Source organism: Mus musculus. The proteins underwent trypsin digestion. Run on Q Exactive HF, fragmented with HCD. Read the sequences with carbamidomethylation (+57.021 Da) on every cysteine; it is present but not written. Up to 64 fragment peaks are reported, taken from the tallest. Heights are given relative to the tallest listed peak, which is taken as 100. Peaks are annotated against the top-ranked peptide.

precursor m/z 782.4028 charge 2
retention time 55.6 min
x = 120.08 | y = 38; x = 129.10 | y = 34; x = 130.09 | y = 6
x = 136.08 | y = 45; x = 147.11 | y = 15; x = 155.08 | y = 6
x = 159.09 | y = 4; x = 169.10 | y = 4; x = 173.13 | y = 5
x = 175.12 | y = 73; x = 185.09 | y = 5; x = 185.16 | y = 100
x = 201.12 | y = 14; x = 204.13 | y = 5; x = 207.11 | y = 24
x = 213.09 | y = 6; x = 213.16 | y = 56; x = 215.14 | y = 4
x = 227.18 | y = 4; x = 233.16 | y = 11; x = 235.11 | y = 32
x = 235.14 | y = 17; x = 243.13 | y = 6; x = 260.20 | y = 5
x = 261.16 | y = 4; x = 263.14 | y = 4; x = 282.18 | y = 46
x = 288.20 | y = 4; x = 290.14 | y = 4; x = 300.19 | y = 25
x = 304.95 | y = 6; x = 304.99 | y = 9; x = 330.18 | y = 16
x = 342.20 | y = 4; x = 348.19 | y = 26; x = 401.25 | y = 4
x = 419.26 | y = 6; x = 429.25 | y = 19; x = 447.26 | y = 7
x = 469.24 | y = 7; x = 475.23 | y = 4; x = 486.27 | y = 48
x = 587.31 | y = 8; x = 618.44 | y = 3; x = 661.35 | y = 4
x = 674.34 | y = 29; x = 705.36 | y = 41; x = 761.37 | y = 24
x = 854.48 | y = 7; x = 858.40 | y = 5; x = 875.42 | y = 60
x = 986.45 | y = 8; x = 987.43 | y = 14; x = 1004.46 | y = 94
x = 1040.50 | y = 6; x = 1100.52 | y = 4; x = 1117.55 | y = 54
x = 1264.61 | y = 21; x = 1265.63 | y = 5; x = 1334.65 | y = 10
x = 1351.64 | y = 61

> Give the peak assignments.
y1 +R at 175.12; y2 +D at 290.14; y4 +PV at 486.27; y5 +T at 587.31; y6 +S at 674.34; y7 +S at 761.37; y8 +N at 875.42; y9 +E at 1004.46; y10 +I at 1117.55; y11 +F at 1264.61; y12 +S at 1351.64; b2 +VI at 213.16; b3 +S at 300.19; b4 +F at 447.26; y4-NH3 at 469.24; y8-NH3 at 858.40; y9-H2O at 986.45; y9-NH3 at 987.43; y10-NH3 at 1100.52; b3-H2O at 282.18; b4-H2O at 429.25; a2 at 185.16; a4 at 419.26; int. IS-CO at 173.13; int. IS at 201.12; int. SF-CO at 207.11; int. IE-CO at 215.14; int. FI-CO at 233.16; int. SF at 235.11; int. IE at 243.13; int. FI at 261.16; int. ISF-H2O at 330.18; int. ISF at 348.19; imm F at 120.08

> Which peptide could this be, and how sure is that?
VISFIENSSTPVDR
Estimated probability: 99%

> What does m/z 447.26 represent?
The peak at m/z 447.26 is the ion b4, which here means the first 4 residues (VISF), charge 1+.